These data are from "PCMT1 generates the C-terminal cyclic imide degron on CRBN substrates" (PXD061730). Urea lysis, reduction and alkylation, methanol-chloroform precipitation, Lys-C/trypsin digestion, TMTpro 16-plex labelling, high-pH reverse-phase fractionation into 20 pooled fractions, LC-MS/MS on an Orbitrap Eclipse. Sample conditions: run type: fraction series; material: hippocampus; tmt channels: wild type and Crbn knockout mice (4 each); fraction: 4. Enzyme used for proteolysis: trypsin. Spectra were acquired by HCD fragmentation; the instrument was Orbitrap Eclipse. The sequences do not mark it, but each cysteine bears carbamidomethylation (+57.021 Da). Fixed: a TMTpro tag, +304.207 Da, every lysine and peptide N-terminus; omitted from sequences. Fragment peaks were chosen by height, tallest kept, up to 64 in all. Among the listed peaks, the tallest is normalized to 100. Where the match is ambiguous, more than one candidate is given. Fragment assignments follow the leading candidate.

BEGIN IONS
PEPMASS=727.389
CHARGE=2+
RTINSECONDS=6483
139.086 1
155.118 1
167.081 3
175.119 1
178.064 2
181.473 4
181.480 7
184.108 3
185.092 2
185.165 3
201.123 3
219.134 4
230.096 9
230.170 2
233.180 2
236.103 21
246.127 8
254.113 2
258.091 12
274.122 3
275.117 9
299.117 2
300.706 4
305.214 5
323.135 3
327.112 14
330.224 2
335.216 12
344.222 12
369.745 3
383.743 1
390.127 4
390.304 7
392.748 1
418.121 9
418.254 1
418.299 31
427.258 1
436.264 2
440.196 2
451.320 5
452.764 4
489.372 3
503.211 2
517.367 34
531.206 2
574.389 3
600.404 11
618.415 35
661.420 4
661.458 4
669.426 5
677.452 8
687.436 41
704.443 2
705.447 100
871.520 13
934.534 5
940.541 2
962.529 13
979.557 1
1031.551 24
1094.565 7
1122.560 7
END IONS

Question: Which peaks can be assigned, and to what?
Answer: internal-SP-H2O 167.081; internal-SP 185.092; y2-H2O 201.123; y2 219.134; internal-PC-CO 230.096; internal-CI-CO 246.127; internal-PC 258.091; internal-CI 274.122; tag ion 305.214; a1 390.304; internal-PCC 418.121; b1 418.299; a2 489.372; b2 517.367; internal-PCCI 531.206; b3-H2O 600.404; b3 618.415; a4 677.452; b4-H2O 687.436; b4 705.447; a6 934.534; b6 962.529; a7 1094.565; b7 1122.560

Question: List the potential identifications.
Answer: {"LVTSPCCIVT": "99%"}

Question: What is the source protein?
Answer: Heat shock protein HSP 90-alpha (HSP90AA1, P07900, Homo sapiens), residues 592 to 601; the same sequence is also encoded elsewhere (other genes: 1).

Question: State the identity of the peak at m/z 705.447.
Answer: m/z: 705.447 | Ion: b4 | Description: the first 4 residues (LVTS), charge 1+

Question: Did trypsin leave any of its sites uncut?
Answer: The peptide contains none.

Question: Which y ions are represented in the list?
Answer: y2.